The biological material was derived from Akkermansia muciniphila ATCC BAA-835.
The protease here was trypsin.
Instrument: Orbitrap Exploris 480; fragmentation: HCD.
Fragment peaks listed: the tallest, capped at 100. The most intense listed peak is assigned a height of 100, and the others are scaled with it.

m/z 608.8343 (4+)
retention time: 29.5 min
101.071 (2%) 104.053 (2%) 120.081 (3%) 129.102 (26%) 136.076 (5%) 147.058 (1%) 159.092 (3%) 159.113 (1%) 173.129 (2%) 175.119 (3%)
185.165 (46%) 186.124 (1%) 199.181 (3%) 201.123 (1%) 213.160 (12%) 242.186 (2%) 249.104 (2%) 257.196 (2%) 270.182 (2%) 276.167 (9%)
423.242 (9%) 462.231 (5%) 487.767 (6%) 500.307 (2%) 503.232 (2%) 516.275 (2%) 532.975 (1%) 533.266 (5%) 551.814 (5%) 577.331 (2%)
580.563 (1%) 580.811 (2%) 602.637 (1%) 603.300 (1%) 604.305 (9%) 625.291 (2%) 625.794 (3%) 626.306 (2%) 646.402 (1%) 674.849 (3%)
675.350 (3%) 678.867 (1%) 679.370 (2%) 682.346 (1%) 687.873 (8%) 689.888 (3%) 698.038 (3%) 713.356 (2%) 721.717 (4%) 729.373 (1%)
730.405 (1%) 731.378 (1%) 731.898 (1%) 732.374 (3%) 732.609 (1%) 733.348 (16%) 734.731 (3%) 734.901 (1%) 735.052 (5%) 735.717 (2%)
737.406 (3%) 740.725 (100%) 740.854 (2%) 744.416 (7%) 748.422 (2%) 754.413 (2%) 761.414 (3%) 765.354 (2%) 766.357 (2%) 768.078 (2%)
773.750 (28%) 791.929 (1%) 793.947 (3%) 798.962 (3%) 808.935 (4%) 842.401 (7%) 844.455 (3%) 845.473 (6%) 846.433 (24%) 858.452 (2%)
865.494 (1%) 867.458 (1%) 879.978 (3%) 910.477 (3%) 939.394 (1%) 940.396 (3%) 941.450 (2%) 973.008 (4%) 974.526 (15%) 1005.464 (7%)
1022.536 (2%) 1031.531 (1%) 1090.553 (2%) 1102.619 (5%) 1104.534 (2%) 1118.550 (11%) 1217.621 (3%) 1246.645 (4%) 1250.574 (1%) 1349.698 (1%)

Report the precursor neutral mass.
Take the m/z, subtract 1.00728, multiply what remains by 4, and you get 2431.308 Da.

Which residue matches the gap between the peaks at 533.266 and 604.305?
The observed gap, 71.039, agrees with the residue mass of alanine (A), 71.037.

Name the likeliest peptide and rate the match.
IVGATRTPEEYLKKLEAAGETR
Confidence in the match: 99%
Close rivals: none close

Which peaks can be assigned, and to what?
y1 +R 175.119
y2 +T 276.167
y4 +GE 462.231
y5 +A 533.266
y6 +A 604.305
y7 +E 733.348
y8 +L 846.433
y9 +K 974.526
y9^2 487.767
y10 +K 1102.619
y10^2 551.814
y12^2 +YL 689.888
y13^2 +E 754.413
y15^2 +PE 867.458
y18^3 +TRT 698.038
y19^3 +A 721.717
y20^3 +G 740.725
y21^3 +V 773.750
y21^4 580.563
b2 +IV 213.160
b3 +G 270.182
b11 1217.621
b14^2 +LKK 793.947
y15-18^2 858.452
a2 185.165
a3 242.186
int KK 257.196
immonium Y 136.076
y21^4 isotope 580.811